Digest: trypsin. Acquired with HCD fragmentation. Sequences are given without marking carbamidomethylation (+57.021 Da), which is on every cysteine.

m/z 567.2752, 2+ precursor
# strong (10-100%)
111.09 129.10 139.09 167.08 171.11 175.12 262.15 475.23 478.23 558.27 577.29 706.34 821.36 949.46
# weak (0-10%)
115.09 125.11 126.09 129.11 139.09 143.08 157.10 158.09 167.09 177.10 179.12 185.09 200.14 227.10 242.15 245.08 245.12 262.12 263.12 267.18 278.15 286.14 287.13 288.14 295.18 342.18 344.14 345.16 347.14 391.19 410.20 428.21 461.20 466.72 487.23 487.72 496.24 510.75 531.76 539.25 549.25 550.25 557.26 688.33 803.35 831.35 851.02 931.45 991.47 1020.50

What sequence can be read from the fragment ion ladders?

For the precursor at m/z 567.2752 in charge state 2+, the neutral mass is 1132.536 Da.

y series, C-terminal end first, starting from the mass of water plus a proton (19.018):
y1 175.12: +156.10 = R
y2 262.15: +87.03 = S
y3 391.19: +129.04 = E
y4 478.23: +87.04 = S
y5 577.29: +99.06 = V
y6 706.34: +129.05 = E
y7 821.36: +115.02 = D
y8 949.46: +128.10 = K
y9 1020.50: +71.04 = A
Interval from the last y ion to the full peptide (MH+): 113.04 = A with the terminal +42.01

b ions read from the N-terminal end; the starting point is a proton (1.007):
b2 185.09: +184.08 = possibly P + S
b4 428.21: +243.12 = possibly D + K, or G + W, or R + S
b5 557.26: +129.05 = E

The sequence assigned to this spectrum is (+42.01)-AAKDEVSESR, and its computed mass is 1132.536 Da.

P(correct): 99%
Identified fragments: [(157.10, "a2"), (158.09, "y1-NH3"), (167.08, "b2-H2O"), (175.12, "y1"), (185.09, "b2"), (200.14, "int. AK"), (245.08, "int. DE"), (245.12, "y2-NH3"), (262.15, "y2"), (295.18, "b3-H2O"), (344.14, "int. DEV"), (345.16, "y6-NH3^2"), (391.19, "y3"), (410.20, "b4-H2O"), (428.21, "b4"), (461.20, "y4-NH3"), (466.72, "y8-NH3^2"), (475.23, "y8^2"), (478.23, "y4"), (510.75, "y9^2"), (539.25, "b5-H2O"), (557.26, "b5"), (558.27, "precursor-H2O^2"), (577.29, "y5"), (688.33, "y6-H2O"), (706.34, "y6"), (803.35, "y7-H2O"), (821.36, "y7"), (931.45, "y8-H2O"), (949.46, "y8"), (1020.50, "y9")]